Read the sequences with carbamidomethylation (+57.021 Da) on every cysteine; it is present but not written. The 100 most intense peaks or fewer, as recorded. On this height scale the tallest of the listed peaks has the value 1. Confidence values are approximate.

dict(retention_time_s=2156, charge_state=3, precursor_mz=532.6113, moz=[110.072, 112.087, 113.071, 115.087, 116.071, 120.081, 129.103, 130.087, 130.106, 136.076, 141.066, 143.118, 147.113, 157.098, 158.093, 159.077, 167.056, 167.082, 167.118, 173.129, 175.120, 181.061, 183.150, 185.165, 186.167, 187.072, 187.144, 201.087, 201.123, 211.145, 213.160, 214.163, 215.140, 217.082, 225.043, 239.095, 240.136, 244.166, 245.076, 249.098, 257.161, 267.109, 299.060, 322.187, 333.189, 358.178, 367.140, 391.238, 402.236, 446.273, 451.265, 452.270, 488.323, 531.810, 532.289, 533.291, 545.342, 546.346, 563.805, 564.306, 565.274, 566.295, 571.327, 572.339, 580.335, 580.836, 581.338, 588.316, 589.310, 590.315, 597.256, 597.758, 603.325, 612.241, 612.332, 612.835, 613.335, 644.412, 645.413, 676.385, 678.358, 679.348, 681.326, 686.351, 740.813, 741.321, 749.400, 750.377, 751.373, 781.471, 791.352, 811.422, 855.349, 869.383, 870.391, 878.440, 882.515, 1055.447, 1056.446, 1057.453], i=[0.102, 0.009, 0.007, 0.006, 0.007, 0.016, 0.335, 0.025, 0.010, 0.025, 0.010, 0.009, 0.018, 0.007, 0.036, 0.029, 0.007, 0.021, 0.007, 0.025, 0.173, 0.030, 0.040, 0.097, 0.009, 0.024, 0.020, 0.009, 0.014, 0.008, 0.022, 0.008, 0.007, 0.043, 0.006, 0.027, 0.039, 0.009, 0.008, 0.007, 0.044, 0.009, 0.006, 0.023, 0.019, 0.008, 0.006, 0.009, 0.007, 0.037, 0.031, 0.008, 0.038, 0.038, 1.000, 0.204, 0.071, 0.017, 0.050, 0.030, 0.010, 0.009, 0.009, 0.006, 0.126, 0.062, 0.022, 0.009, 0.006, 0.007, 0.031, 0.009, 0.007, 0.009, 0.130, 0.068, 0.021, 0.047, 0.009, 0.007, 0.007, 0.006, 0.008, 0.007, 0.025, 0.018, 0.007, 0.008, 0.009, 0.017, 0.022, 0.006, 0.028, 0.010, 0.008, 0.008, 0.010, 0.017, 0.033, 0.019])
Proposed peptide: DEKPPM(ox)THVVLTGR
Reliability: secure, 99%
PTMs: oxidation on M6
Molecular formula: C68H114N20O22S
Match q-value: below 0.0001
Species: Paracoccus denitrificans
Peak assignments:
mz,ion
110.072,immonium H
112.087,immonium R-NH3
158.093,y1-NH3
175.120,y1
217.082,a2
245.076,b2
333.189,y3
391.238,y7²⁺
446.273,y4
531.810,y10-CH4SO²⁺
545.342,y5
546.346,y5+i
563.805,y10²⁺
564.306,y10²⁺+i
580.335,y11-CH4SO²⁺
580.836,y11-CH4SO²⁺+i
581.338,y11-CH4SO²⁺+2i
603.325,y11-H2O²⁺
612.332,y11²⁺
612.835,y11²⁺+i
613.335,y11²⁺+2i
644.412,y6
645.413,y6+i
676.385,y12²⁺
781.471,y7
882.515,y8
Probable co-eluting peptide: ISAEHGEGMDDLYR/3 at m/z 531.57, with b2 201.123, y3 451.265, y4 566.295, y5 681.326, y7 869.383, y9 1055.447

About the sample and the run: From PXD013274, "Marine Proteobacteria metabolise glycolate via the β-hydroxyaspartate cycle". Species: Paracoccus denitrificans PD1222. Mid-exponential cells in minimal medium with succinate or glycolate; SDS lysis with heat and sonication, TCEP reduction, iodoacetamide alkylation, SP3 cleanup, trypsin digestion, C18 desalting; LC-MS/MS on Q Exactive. Recorded for this sample: strain: PD1222; material: cells; time: mid-exponential phase; extract: SDS lysate, tryptic peptides (SP3). Proteins were subjected to digestion with trypsin. Acquisition instrument: Q Exactive.